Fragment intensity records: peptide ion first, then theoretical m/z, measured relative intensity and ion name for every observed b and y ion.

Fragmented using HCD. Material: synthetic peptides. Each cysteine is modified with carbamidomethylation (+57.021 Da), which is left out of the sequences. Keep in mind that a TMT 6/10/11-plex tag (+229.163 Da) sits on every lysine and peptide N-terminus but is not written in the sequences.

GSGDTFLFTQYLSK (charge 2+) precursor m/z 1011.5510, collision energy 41
546.2721 ... 100 = b4
794.3882 ... 59 = b6
463.3078 ... 53 = y2
907.4723 ... 43 = b7
376.2757 ... 40 = y1
647.3198 ... 37 = b5
576.3918 ... 26 = y3
739.4551 ... 19 = y4
1054.5406 ... 18 = b8
287.1917 ... 14 = b1
374.2237 ... 12 = b2
968.5614 ... 11 = y6
431.2452 ... 8 = b3
867.5137 ... 7 = y5
1115.6299 ... 7 = y7
1155.5884 ... 7 = b9
1283.6470 ... 6 = b10
1228.7139 ... 3 = y8
1375.7823 ... 1 = y9
1446.7102 ... 1 = b11
1476.8300 ... 1 = y10

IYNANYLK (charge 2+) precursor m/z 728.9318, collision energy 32
343.2543 ... 100 = b1
376.2757 ... 93 = y1
1114.6094 ... 63 = y7
506.3176 ... 32 = b2
620.3605 ... 32 = b3
968.5039 ... 32 = b6
691.3976 ... 30 = b4
951.5461 ... 30 = y6
766.4661 ... 29 = y4
805.4406 ... 26 = b5
652.4232 ... 24 = y3
1081.5880 ... 22 = b7
837.5032 ... 21 = y5

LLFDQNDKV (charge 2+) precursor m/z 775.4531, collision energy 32
475.3441 ... 100 = y2
718.4337 ... 90 = b4
343.2543 ... 72 = b1
832.4726 ... 59 = y5
1075.5621 ... 59 = b7
456.3383 ... 54 = b2
716.9136 ... 38 = b8^2+
1207.6520 ... 37 = y8
1094.5680 ... 33 = y7
947.4995 ... 24 = y6
603.4067 ... 20 = b3
704.4140 ... 14 = y4
846.4922 ... 9 = b5
590.3711 ... 8 = y3
960.5352 ... 6 = b6